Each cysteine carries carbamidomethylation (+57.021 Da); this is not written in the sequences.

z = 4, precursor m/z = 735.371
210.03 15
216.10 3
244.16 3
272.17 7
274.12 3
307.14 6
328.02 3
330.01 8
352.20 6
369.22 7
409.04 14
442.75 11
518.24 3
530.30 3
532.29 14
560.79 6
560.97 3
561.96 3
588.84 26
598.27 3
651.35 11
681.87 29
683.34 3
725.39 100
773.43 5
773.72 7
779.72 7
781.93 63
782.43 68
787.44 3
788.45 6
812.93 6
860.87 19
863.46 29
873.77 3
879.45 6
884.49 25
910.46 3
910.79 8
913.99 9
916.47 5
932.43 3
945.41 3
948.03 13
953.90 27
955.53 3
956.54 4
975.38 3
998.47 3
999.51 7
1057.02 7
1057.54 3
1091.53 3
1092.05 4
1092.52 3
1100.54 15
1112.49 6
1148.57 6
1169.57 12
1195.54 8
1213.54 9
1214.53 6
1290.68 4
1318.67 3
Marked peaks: {"272.17": "y2 +PR", "369.22": "y3 +P", "651.35": "y6 +PGQ", "532.29": "y9++ +QQR", "588.84": "y10++ +L", "681.87": "y11++ +W", "725.39": "y12++ +S", "781.93": "y13++ +L", "863.46": "y14++ +Y", "913.99": "y15++ +T", "999.51": "y17++ +GN", "1057.02": "y18++ +D", "1100.54": "y19++ +S", "779.72": "y20+++ +H", "1318.67": "y23++ +SLV", "879.45": "y23+++", "998.47": "b10", "1112.49": "b11 +N", "1213.54": "b12 +T", "352.20": "y3-NH3", "1091.53": "y19-H2O++", "1092.05": "y19-NH3++", "1195.54": "b12-H2O", "598.27": "b12-H2O++", "216.10": "SQ internal", "274.12": "SW internal", "782.43": "y13++ isotope"}
Leading candidate: SSQSLVHSDGNTYLSWLQQRPGQPPR (99%)
Bond coverage: 16 of 25 | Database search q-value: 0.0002 | Precursor neutral mass: 2937.455 Da

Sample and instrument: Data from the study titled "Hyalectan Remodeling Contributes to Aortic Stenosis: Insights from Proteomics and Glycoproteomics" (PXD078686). The specimen is from Homo sapiens. Conditions of this sample: material: aortic valve leaflet; extract: 4 M guanidine hydrochloride extract (core matrisome), deglycosylated. The protease here was trypsin. For these measurements the instrument was Q Exactive HF and fragmentation was done by HCD.